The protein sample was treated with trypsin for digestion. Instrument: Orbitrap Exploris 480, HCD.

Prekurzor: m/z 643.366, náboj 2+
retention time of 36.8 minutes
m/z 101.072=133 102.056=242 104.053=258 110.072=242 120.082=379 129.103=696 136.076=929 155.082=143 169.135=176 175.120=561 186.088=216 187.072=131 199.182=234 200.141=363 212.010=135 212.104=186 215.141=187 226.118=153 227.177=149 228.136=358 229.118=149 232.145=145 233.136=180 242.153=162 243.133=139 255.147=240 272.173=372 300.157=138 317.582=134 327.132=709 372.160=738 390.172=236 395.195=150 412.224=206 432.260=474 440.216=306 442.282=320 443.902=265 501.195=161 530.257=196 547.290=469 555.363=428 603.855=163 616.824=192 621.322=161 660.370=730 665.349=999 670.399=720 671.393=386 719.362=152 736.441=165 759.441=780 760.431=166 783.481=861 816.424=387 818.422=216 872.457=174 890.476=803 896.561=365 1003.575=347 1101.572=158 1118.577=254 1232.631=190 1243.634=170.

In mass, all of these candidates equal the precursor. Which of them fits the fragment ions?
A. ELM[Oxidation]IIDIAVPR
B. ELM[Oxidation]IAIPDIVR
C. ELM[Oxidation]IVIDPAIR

Answer: A
The matched b and y ions number 9 for A, 5 for B and 5 for C.

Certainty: firm
Peak labels: 783.481: y7 | 372.160: b3-H2O | 670.399: y6 | 175.120: y1 | 555.363: y5 | 272.173: y2 | 896.561: y8 | 442.282: y4 | 104.053: immonium M | 102.056: a1 | 255.147: y2-NH3 | 390.172: b3 | 215.141: a2 | 243.133: b2 | 300.157: int. DIA